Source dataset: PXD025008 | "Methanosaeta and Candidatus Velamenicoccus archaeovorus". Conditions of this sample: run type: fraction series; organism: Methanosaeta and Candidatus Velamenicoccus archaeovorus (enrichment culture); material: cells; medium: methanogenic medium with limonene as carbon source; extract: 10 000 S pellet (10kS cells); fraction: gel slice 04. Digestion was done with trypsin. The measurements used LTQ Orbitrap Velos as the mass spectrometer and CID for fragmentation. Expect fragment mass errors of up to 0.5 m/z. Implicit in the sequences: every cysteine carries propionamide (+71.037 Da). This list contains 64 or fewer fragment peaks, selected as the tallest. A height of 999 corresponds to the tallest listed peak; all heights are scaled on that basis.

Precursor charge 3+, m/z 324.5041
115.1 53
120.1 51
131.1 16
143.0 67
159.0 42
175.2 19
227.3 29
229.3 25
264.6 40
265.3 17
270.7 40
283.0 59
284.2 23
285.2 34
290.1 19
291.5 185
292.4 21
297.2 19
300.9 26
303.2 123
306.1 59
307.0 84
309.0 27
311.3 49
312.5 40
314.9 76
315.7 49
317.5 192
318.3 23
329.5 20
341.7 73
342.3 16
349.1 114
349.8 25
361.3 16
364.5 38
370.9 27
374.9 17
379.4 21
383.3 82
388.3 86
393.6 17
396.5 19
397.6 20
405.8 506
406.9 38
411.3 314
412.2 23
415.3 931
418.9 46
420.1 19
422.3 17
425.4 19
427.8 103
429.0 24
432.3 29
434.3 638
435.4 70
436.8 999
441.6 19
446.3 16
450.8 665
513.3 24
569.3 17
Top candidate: AAM[Oxidation]LHDIGK
Match confidence: very strong, 98%
Modifications: oxidation on M3 | Calculated monoisotopic mass: 970.4906 Da | Error: -0.1 ppm | Share of listed intensity explained: 29% | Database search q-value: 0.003
Ion assignments:
317.5: y3
432.3: y4
415.3: y7(2+)
450.8: y8(2+)
143.0: b2
115.1: a2